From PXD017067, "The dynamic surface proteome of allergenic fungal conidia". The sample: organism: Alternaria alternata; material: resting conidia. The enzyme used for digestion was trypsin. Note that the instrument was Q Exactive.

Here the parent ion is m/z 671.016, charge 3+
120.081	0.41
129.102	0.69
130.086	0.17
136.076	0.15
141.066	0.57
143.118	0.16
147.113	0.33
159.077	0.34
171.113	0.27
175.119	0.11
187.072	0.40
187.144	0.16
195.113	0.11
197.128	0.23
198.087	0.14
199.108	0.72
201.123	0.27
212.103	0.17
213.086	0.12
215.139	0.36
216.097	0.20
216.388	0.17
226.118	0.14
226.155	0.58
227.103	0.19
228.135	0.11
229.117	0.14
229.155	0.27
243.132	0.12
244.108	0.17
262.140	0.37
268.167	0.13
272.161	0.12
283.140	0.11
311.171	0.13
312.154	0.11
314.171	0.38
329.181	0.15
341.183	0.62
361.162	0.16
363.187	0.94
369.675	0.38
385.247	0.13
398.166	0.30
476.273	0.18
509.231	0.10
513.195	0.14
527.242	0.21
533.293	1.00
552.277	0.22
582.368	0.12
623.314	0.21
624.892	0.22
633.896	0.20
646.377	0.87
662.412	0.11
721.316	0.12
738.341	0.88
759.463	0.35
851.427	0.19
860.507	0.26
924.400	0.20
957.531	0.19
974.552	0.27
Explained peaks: y(1) at 147.113; y(2) at 262.140; y(3) at 363.187; y(4) at 476.273; y(5) at 533.293; y(6) at 646.377; y(7) at 759.463; y(8) at 860.507; y(9) at 974.552; b(2) at 187.072; b(5) at 527.242; b(7) at 738.341; b(7)²⁺ at 369.675; b(9) at 924.400; y(1)-H2O at 129.102; y(1)-NH3 at 130.086; y(9)-NH3 at 957.531; b(5)-H2O at 509.231; b(7)-NH3 at 721.316; b(7)-NH3²⁺ at 361.162; a(2) at 159.077; internal LG-CO at 143.118; internal LG at 171.113; internal TL-CO at 187.144; internal TL-H2O at 197.128; internal NT-H2O at 198.087; internal DL-CO at 201.123; internal PN at 212.103; internal DP at 213.086; internal TL at 215.139; internal NT at 216.097; internal PK at 226.155; internal LN at 228.135; internal DL at 229.117; internal GIT at 272.161; internal PNA at 283.140; internal LNT-H2O at 311.171; internal LNT at 329.181; internal DPK at 341.183; internal TLLG at 385.247; internal DPNA at 398.166; internal PKDPN at 552.277; internal PKDPNA at 623.314
Top hit: ADPKDPNADLNTLLGITDK
Probability: 99%
Modifications: none; Calculated monoisotopic mass: 2010.0269 Da; Cleavages seen: 13 of 18; Protein: ATP synthase F(0) complex subunit e, mitochondrial (AA0117_g3025, A0A177D659); Location: 72-90; Order not shown by the fragments: A1-D2, P3-D5, P6-N7, A8-D9